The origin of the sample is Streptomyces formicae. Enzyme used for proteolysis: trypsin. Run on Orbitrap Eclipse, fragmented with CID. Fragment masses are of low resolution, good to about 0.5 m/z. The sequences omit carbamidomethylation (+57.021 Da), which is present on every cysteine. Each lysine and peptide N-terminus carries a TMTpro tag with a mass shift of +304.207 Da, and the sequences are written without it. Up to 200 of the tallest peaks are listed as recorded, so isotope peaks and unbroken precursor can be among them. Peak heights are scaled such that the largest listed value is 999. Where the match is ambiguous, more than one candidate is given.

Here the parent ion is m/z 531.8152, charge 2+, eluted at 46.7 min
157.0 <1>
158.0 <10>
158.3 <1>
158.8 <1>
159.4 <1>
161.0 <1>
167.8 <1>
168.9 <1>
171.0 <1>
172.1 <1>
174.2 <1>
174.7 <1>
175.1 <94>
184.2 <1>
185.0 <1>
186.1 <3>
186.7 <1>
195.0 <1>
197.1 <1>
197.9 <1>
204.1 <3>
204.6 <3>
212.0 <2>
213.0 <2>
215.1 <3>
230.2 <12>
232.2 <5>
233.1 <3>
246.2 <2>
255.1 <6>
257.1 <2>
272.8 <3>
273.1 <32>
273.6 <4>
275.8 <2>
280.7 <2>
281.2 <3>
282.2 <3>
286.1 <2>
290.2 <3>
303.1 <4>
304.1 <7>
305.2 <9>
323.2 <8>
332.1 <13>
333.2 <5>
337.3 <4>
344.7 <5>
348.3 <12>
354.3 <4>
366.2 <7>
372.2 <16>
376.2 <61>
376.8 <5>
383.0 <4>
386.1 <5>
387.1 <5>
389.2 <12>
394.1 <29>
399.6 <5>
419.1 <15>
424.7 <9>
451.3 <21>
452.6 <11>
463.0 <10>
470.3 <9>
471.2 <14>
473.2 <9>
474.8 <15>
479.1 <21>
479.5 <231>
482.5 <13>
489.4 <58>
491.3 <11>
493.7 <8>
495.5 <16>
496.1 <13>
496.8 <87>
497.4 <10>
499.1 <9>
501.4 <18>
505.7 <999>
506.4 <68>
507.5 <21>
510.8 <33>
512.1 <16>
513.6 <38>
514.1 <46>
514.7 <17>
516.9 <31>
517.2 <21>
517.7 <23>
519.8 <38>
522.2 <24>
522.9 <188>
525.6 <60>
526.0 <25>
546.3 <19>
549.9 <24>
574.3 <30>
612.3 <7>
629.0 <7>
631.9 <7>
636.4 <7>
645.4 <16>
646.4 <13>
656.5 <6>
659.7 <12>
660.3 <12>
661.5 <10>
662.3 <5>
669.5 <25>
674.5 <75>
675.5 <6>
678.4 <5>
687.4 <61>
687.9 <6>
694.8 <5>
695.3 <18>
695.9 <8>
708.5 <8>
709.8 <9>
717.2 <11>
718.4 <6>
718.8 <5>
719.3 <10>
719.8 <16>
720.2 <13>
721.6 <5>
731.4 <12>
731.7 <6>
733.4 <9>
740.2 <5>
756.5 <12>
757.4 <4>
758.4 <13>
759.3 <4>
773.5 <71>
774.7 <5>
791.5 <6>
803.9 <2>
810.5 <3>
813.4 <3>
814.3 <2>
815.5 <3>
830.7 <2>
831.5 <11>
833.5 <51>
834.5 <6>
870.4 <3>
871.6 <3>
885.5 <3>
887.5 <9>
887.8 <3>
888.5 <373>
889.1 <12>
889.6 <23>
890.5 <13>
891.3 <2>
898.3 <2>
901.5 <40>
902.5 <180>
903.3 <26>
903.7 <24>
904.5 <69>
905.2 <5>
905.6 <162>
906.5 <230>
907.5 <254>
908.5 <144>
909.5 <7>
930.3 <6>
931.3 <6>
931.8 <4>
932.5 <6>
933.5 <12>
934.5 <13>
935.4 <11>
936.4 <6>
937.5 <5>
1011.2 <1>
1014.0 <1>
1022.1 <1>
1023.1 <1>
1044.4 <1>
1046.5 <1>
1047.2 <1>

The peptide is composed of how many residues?
Number of residues: 7.

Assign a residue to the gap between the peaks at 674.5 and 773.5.
That is a gap of 99.0, so it matches valine (V) (residue mass 99.1).

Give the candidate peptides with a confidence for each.
ALGQVDR - confident

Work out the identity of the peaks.
888.5	b6
522.9	prec-H2O++
175.1	y1
674.5	b4
773.5	b5
687.4	y6
376.2	b1
489.4	b2
273.1	y2-NH3
574.3	y5
669.5	y6-H2O
517.2	y4
675.5	b4 isotope
774.7	b5 isotope